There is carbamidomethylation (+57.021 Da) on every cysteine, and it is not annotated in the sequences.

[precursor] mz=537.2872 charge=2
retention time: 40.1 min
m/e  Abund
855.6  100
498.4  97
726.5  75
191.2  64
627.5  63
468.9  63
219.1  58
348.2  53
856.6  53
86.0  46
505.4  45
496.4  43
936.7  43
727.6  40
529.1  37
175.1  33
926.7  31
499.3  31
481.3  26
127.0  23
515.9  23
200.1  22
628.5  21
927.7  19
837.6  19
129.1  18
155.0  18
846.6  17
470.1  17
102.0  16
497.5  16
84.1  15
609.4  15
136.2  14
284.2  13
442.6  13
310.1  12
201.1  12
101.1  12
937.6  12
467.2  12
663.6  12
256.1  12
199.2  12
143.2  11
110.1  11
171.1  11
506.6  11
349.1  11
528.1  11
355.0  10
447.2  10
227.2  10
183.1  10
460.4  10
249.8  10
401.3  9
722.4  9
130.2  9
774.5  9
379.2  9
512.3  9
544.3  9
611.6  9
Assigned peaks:
y7	855.6
y4	498.4
y6	726.5
a2	191.2
y5	627.5
b2	219.1
b3	348.2
y7 isotope	856.6
imm(L/I)	86.0
y6 isotope	727.6
y1	175.1
y8	926.7
y4 isotope	499.3
y5 isotope	628.5
y8 isotope	927.7
y7-H2O	837.6
y5-H2O	609.4
b4	447.2
y4 2+	249.8
y3	401.3
Best candidate: M(ox)AEVEPLLR
Confidence: near certain
Chemical formula: C46H80N12O15S
Theoretical neutral mass: 1072.5587 Da
Precursor error: +1.1 ppm
Bonds covered: 7 of 8
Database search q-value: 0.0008
Measured neutral mass: 1072.560 Da

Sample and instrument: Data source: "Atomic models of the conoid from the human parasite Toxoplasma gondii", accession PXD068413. The analysed material came from Toxoplasma gondii. Digested with trypsin. Instrument = Orbitrap Eclipse. Fragment masses are of low resolution, good to about 0.5 m/z.